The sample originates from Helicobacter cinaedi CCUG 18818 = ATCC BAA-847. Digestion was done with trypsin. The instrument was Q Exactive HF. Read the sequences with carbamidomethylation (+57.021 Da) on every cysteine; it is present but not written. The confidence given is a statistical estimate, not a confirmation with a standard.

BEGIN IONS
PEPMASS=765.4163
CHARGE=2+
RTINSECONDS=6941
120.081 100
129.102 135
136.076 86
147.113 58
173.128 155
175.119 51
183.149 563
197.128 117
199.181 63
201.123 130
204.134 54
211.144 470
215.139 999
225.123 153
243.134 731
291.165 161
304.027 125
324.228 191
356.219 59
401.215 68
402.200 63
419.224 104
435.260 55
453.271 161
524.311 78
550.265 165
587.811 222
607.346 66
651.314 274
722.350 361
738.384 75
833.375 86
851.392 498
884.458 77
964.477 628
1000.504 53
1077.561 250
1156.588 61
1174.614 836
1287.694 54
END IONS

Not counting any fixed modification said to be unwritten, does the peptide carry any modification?
The answer is no.

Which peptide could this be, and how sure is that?
EILPLLEATMQSGK (prob. 99%)

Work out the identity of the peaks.
147.113 y1+ | 204.134 y2+ | 291.165 y3+ | 419.224 y4+ | 550.265 y5+ | 651.314 y6+ | 722.350 y7+ | 851.392 y8+ | 964.477 y9+ | 1077.561 y10+ | 1174.614 y11+ | 587.811 y11++ | 1287.694 y12+ | 243.134 b2+ | 356.219 b3+ | 453.271 b4+ | 129.102 y1-H2O+ | 401.215 y4-H2O+ | 402.200 y4-NH3+ | 833.375 y8-H2O+ | 225.123 b2-H2O+ | 435.260 b4-H2O+ | 215.139 a2+ | 183.149 internal-LP-CO | 211.144 internal-LP | 324.228 internal-ILP | 524.311 internal-PLLEA

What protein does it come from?
Chaperonin GroEL (groEL, A0AAI8QI73), residues 231 to 244.

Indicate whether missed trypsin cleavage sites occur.
There are none.

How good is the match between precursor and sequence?
theoretical_mz=765.4158; error=+0.6 ppm.

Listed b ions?
b2, b3 and b4.